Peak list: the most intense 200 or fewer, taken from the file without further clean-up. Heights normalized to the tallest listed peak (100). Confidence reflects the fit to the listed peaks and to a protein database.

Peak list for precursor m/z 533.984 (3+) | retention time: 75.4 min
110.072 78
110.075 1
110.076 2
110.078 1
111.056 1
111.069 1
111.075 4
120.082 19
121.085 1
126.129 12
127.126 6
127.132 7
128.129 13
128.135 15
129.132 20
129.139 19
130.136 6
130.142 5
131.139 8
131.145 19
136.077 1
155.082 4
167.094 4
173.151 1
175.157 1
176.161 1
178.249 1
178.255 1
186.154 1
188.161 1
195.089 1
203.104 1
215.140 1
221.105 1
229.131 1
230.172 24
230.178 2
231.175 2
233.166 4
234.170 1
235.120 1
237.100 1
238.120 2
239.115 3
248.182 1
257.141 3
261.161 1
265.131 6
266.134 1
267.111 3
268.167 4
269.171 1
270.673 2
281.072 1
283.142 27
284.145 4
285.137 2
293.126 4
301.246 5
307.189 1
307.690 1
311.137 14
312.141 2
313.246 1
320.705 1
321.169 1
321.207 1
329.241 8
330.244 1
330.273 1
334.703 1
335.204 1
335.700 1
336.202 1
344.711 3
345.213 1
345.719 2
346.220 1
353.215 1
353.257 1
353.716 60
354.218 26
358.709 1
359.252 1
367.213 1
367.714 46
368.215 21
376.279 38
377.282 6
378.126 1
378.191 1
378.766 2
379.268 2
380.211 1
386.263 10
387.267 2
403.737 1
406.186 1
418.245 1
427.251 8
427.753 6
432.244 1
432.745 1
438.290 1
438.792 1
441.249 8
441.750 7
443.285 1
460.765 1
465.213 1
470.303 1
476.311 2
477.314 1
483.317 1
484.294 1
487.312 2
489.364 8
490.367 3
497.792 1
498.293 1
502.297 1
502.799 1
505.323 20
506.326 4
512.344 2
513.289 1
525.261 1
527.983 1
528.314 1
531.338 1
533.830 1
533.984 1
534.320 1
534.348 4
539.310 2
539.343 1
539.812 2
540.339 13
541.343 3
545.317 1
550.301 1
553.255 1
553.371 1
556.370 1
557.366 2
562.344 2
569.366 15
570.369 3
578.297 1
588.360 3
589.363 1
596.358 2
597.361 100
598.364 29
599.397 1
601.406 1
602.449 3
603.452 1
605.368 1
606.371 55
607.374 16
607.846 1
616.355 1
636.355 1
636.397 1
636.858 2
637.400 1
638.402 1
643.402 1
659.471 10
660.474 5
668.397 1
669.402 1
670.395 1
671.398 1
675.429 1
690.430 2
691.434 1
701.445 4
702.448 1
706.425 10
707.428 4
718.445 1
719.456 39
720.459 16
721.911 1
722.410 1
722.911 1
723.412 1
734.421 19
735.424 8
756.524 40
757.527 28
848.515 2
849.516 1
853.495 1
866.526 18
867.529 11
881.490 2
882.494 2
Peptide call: [+229.1629]-VGPGGHFLTQ[+0.9840]K[+229.1629], probability 0.99
Chemical formula: C68[13C]8H120N16[15N]2O19
Calculated monoisotopic mass: 1598.9186 Da
Explained intensity: 69%
Backbone bonds with an ion: 10 of 10
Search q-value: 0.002
Protein match: Glycine betaine methyltransferase (mtgB, Q24SP7)
Location: 396-406
Organism: Desulfitobacterium hafniense
Measured neutral mass: 1598.930 Da
Order not shown by the fragments: none
Fragment ions: 110.07 -> imm H, 120.08 -> imm F, 121.09 -> imm F M+1, 126.13 -> tag reporter, 127.13 -> tag reporter, 127.13 -> tag reporter, 128.13 -> tag reporter, 128.14 -> tag reporter, 129.13 -> tag reporter, 129.14 -> tag reporter, 130.14 -> tag reporter, 130.14 -> tag reporter, 131.14 -> tag reporter, 131.15 -> tag reporter, 155.08 -> internal GP, 167.09 -> internal GH-CO, 195.09 -> internal GH, 215.14 -> internal LT, 230.17 -> intact tag, 231.18 -> intact tag M+1, 233.17 -> internal FL-CO, 234.17 -> internal FL-CO M+1, 257.14 -> internal HF-CO, 261.16 -> internal FL, 285.14 -> internal HF, 301.25 -> a1, 329.24 -> b1, 330.24 -> b1 M+1, 358.71 -> b6-H2O^2, 359.25 -> y1-NH3, 367.71 -> b6^2, 368.22 -> b6^2 M+1, 376.28 -> y1, 377.28 -> y1 M+1, 386.26 -> b2, 387.27 -> b2 M+1, 432.24 -> b7-H2O^2, 432.75 -> b7-H2O^2 M+1, 441.25 -> b7^2, 441.75 -> b7^2 M+1, 483.32 -> b3, 487.31 -> y2-H2O, 497.79 -> b8^2, 498.29 -> b8^2 M+1, 502.30 -> y6^2, 502.80 -> y6^2 M+1, 505.32 -> y2, 506.33 -> y2 M+1, 512.34 -> a4, 527.98 -> precursor-H2O^3, 528.31 -> precursor-NH3^3, 533.98 -> precursor^3, 534.32 -> precursor^3 M+1, 539.31 -> b9-H2O^2, 539.81 -> b9-H2O^2 M+1, 540.34 -> b4, 541.34 -> b4 M+1, 569.37 -> a5, 570.37 -> a5 M+1, 588.36 -> y3-H2O, 589.36 -> y3-H2O M+1, 597.36 -> b5, 598.36 -> b5 M+1, 606.37 -> y3, 607.37 -> y3 M+1, 607.85 -> y9^2, 636.36 -> y10^2, 701.45 -> y4-H2O, 702.45 -> y4-H2O M+1, 706.43 -> a6, 707.43 -> a6 M+1, 719.46 -> y4, 720.46 -> y4 M+1, 734.42 -> b6, 735.42 -> b6 M+1, 848.52 -> y5-H2O, 849.52 -> y5-H2O M+1, 853.50 -> a7, 866.53 -> y5, 867.53 -> y5 M+1, 881.49 -> b7, 882.49 -> b7 M+1

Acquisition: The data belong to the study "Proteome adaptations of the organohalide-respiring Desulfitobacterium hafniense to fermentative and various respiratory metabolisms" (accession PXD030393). The sample analysed here came from Desulfitobacterium hafniense DCB-2. The sample: strain: DCB-2; material: cells; extract: OFF-Gel peptide fraction; fraction: 09. Protease used: trypsin. The instrument was Orbitrap Fusion Lumos, and the fragmentation method was HCD.